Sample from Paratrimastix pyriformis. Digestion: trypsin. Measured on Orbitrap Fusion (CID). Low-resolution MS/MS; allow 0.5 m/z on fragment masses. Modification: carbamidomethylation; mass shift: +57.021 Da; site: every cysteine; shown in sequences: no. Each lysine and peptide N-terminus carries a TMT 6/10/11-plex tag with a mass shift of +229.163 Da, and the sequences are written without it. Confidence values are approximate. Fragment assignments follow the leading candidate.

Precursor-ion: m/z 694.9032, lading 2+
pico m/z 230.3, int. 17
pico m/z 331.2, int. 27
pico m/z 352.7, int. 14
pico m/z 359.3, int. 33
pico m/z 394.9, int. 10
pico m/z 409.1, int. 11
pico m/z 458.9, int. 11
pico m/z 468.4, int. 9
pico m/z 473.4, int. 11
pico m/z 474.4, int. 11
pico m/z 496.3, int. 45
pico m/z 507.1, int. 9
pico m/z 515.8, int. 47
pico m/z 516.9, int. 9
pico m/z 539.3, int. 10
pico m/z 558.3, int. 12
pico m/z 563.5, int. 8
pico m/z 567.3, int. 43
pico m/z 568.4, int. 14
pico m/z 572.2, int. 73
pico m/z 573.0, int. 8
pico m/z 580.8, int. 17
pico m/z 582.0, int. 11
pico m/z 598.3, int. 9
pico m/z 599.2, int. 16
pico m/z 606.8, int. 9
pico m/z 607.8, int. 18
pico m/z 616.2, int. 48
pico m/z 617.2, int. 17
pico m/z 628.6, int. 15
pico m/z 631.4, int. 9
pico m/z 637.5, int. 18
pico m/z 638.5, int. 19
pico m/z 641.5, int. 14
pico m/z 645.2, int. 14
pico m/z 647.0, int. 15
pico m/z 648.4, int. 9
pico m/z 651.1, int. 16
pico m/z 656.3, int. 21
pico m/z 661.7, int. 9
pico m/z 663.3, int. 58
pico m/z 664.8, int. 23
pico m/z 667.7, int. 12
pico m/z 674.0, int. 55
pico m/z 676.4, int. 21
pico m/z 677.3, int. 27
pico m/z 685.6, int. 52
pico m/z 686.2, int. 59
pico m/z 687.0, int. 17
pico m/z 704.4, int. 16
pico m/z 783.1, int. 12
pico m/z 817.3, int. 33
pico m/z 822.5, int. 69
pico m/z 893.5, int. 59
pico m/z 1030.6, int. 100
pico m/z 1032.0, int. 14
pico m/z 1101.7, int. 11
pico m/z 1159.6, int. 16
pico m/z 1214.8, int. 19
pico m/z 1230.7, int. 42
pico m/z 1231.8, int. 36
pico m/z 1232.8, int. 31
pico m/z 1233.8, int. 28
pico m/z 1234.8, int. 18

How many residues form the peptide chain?
Its length is 10 residues.

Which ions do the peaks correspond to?
a1 at 331.2 | y3 or b1 at 359.3 | a2 at 468.4 | y4 at 473.4 | b2 at 496.3 | y9++ or b7++ at 515.8 | a3 at 539.3 | b3 at 567.3 | b3 M+1 at 568.4 | y5 at 572.2 | a4 at 676.4 | y6 at 685.6 | p-H2O++ at 686.2 | b4 at 704.4 | b5 at 817.3 | y7 at 822.5 | y8 at 893.5 | y9 at 1030.6 | b9 at 1214.8

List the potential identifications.
EHAHIVNLAR
Confidence in the match: 99%